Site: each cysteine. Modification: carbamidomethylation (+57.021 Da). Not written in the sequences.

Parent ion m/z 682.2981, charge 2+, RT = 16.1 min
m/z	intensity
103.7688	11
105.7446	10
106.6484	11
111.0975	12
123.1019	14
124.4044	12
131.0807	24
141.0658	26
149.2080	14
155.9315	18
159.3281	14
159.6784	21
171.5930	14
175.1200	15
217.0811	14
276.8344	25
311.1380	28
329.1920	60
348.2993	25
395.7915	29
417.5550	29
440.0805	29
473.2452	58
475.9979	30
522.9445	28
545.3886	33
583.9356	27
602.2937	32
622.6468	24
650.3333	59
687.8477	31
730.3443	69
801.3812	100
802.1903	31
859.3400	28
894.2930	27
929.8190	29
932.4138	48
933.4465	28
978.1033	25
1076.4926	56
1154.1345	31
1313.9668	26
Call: ASEGSMAQEGSPGR
Match confidence: very strong, 99%
Other possibilities: -
Modifications: none
Monoisotopic mass: 1362.5834 Da
Matched intensity: 38%
Bond coverage: 8 of 13
Measured neutral mass: 1362.582 Da
Residues whose order the peaks leave open: A1-E3, G4-S5, G10-S11, P12-G13
Peak assignments: 175.1200 y1 | 329.1920 y3 | 473.2452 y5 | 602.2937 y6 | 730.3443 y7 | 801.3812 y8 | 932.4138 y9 | 1076.4926 y11 | 141.0658 b2-H2O | 131.0807 a2

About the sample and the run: Recorded for this sample: run type: standard. The data were collected using HCD fragmentation. Sample: chemically synthesised peptides.